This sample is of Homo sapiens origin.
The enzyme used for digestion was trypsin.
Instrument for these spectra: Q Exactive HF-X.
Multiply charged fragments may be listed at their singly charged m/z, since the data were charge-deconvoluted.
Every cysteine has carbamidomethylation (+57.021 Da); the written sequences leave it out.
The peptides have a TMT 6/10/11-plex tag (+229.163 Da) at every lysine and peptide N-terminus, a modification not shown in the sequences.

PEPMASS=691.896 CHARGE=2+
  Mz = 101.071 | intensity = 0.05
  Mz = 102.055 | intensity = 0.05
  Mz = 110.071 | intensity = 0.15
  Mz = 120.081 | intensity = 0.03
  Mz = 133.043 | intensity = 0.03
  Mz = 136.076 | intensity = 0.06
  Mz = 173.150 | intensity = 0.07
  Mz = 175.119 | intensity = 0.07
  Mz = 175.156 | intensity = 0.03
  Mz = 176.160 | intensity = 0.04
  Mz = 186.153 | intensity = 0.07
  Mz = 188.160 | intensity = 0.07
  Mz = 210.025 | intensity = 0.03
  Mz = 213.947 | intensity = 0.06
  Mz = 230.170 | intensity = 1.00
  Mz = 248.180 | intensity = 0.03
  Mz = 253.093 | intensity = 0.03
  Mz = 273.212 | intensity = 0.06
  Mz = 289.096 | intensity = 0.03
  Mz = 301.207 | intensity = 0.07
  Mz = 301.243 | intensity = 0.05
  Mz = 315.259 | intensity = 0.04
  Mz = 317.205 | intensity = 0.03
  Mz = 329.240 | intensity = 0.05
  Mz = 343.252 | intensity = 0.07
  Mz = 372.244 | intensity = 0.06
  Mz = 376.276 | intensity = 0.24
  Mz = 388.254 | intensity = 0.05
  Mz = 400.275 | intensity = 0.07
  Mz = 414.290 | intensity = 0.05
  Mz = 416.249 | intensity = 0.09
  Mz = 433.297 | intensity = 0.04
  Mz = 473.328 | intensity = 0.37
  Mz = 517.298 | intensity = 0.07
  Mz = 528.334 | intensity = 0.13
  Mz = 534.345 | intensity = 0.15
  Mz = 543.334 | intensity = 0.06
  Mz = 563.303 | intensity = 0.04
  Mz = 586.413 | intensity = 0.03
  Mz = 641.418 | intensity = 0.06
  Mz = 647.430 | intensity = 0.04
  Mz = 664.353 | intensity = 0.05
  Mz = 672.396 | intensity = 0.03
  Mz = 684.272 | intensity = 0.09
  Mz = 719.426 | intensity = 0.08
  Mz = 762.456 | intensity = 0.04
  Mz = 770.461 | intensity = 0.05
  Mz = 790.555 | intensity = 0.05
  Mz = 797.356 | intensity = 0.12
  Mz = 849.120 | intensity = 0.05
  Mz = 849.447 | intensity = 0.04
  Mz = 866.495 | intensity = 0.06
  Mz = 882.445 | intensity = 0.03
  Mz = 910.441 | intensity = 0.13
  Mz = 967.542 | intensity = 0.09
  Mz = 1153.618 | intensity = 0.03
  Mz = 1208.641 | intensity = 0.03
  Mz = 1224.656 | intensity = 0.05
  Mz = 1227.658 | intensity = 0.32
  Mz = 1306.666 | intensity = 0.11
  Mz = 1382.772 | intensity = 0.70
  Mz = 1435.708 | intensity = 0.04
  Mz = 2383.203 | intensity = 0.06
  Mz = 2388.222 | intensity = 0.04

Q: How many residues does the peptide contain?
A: 8 residues.

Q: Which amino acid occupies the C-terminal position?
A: K = lysine.

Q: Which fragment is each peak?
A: 376.276 y1 | 534.345 y3 | 719.426 y5 | 866.495 y6 | 967.542 y7 | 416.249 b1 | 517.298 b2 | 849.447 b5 | 388.254 a1 | 101.071 imm Q | 120.081 imm F | 230.170 tag ion

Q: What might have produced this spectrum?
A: WTFGQGTK 98%

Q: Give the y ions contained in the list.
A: y1, y3, y5, y6 and y7.

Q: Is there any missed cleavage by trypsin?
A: No.

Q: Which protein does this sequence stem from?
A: Immunoglobulin kappa joining 1 (IGKJ1, A0A0A0MT89), residues 1 to 8.